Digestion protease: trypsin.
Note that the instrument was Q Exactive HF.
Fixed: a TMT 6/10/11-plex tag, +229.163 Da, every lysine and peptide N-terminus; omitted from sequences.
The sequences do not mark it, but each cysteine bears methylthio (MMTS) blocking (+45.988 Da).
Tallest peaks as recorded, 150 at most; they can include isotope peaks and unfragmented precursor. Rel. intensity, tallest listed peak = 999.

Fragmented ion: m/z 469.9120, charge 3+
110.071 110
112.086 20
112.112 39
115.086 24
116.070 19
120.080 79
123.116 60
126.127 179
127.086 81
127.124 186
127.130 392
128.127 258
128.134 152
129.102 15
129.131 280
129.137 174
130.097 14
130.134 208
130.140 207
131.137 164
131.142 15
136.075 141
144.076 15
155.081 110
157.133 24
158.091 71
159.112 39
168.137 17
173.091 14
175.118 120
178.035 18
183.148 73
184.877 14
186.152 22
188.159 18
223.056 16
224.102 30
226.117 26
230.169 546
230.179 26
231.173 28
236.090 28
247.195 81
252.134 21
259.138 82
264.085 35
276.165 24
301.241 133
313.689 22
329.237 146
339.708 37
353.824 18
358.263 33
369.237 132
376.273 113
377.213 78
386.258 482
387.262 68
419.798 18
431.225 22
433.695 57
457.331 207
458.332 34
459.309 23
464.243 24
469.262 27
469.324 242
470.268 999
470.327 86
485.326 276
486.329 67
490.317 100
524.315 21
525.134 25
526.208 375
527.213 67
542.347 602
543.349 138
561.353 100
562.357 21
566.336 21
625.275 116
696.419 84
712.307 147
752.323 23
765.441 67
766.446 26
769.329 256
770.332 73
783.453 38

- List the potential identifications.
  VGVGPGSVCTTR
Reliability: 0.99

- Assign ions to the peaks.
  immonium R-NH3 = 112.09 | tag reporter = 126.13 | internal-GP-CO = 127.09 | tag reporter = 127.12 | tag reporter = 127.13 | tag reporter = 128.13 | tag reporter = 128.13 | tag reporter = 129.13 | tag reporter = 129.14 | tag reporter = 130.13 | tag reporter = 130.14 | tag reporter = 131.14 | tag reporter = 131.14 | internal-GP = 155.08 | y1-NH3 = 158.09 | y1 = 175.12 | intact tag = 230.17 | intact tag isotope = 231.17 | y2-NH3 = 259.14 | y2 = 276.17 | a1 = 301.24 | b1 = 329.24 | a2 = 358.26 | y3 = 377.21 | b2 = 386.26 | b2 isotope = 387.26 | y8^2+ = 433.70 | a3 = 457.33 | a3 isotope = 458.33 | b3 = 485.33 | b3 isotope = 486.33 | y4 = 526.21 | y4 isotope = 527.21 | b4 = 542.35 | b4 isotope = 543.35 | y5 = 625.28 | b6 = 696.42 | y6 = 712.31 | b7-H2O = 765.44 | b7-H2O isotope = 766.45 | y7 = 769.33 | y7 isotope = 770.33 | b7 = 783.45

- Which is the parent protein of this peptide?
  GMP reductase 1 (Gmpr, Q9DCZ1, Mus musculus), residues 178 to 189 (shared; other genes: 1).